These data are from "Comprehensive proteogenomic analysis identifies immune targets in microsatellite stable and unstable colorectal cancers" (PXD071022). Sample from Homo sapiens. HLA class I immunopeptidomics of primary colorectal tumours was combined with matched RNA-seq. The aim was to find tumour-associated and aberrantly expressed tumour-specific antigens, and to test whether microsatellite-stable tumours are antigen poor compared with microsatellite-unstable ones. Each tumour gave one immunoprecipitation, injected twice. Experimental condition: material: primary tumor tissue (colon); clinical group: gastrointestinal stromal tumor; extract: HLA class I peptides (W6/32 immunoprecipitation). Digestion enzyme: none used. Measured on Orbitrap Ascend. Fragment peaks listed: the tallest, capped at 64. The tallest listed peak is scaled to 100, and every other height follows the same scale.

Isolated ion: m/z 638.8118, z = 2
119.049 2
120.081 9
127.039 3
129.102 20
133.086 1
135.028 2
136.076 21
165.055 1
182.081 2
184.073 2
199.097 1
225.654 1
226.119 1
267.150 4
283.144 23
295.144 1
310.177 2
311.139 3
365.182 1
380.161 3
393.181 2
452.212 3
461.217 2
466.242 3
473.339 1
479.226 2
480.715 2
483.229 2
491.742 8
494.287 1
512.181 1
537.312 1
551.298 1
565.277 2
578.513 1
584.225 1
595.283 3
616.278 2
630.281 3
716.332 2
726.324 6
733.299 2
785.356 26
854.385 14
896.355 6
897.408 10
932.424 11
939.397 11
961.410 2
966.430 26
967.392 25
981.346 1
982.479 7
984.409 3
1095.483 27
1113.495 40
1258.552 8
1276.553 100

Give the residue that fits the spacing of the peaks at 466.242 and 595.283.
The residue mass of glutamate (E) is 129.043, which matches the gap of 129.041.

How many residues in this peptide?
Peptide length = 9 residues.

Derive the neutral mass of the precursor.
1275.609 Da, from (m/z − 1.00728) × 2.

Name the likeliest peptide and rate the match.
FFKQMEQRY (99%)

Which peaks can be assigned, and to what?
120.081 Imm-F
136.076 Imm-Y
182.081 y1
267.150 a2
295.144 b2
461.217 b7-18(2+)
466.242 y3
483.229 y7-17(2+)
491.742 y7(2+)
551.298 b4
565.277 y8(2+)
595.283 y4
726.324 y5
854.385 y6
982.479 y7

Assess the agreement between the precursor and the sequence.
The computed m/z is 638.8108; the error is therefore +1.6 ppm.